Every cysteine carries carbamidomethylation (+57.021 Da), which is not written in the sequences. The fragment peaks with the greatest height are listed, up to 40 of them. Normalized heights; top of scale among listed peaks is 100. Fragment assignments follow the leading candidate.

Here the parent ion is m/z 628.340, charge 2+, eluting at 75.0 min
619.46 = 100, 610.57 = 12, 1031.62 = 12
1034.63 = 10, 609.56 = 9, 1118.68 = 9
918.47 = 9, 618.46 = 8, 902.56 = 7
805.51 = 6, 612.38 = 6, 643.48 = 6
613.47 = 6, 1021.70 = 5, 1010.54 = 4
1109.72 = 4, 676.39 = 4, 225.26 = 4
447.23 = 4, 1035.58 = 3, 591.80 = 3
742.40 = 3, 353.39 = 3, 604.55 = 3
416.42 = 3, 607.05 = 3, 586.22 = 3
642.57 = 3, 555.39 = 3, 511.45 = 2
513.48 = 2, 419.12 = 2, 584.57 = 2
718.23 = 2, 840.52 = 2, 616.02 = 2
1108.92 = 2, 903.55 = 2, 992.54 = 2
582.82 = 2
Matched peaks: y4 = 416.42; y6 +ME = 676.39; y7 +E = 805.51; y8 +L = 918.47; y9 +L = 1031.62; y10 +S = 1118.68; b2 +HS = 225.26; b7 = 840.52; b9 +GI = 1010.54; b10 +V = 1109.72; b9-H2O = 992.54; prec-H2O^2 = 619.46
Candidates:
#1 HSLLEMEGIVK, probability 0.99
Chemical formula: C55H94N14O17S
Monoisotopic mass: 1254.6642 Da
Bonds covered: 8 of 10
Protein: Large ribosomal subunit protein uL11m (MRPL19, P53875)
Residues: 133-143
Protein's organism: Saccharomyces cerevisiae
Neutral mass: 1254.665 Da

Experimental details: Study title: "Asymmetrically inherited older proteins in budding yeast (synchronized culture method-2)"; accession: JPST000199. Sample origin: Saccharomyces cerevisiae. The protease used was trypsin. Mass spectrometer: LTQ Orbitrap. MS2 resolution: low (0.5 m/z tolerance).